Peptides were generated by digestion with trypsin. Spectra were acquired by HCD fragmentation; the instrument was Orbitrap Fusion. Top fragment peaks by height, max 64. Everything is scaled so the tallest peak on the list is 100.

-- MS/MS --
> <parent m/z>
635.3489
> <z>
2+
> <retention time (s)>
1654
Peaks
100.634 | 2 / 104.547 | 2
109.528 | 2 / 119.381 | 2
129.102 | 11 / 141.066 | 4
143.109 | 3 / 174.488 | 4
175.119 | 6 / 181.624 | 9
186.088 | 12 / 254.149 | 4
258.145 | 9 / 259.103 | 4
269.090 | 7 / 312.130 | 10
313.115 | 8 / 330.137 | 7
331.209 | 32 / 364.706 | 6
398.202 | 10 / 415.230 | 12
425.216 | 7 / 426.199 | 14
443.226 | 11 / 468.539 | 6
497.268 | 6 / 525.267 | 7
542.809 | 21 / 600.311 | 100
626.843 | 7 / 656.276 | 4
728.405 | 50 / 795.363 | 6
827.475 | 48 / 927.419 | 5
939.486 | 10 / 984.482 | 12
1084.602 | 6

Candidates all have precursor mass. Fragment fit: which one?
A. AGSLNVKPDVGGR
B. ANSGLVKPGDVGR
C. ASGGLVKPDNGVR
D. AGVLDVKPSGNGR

Answer: B

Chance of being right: 99%
Annotation:
175.119: y1 +R
331.209: y3 +VG
600.311: y6 +PGD
728.405: y7 +K
364.706: y7++
827.475: y8 +V
1084.602: y11 +SGL
542.809: y11++
186.088: b2 +AN
330.137: b4 +SG
443.226: b5 +L
939.486: b10
312.130: b4-H2O
313.115: b4-NH3
425.216: b5-H2O
426.199: b5-NH3
525.267: b6-NH3
415.230: a5
626.843: precursor-NH3++
258.145: internal-SGL
259.103: internal-NSG
398.202: internal-KPGD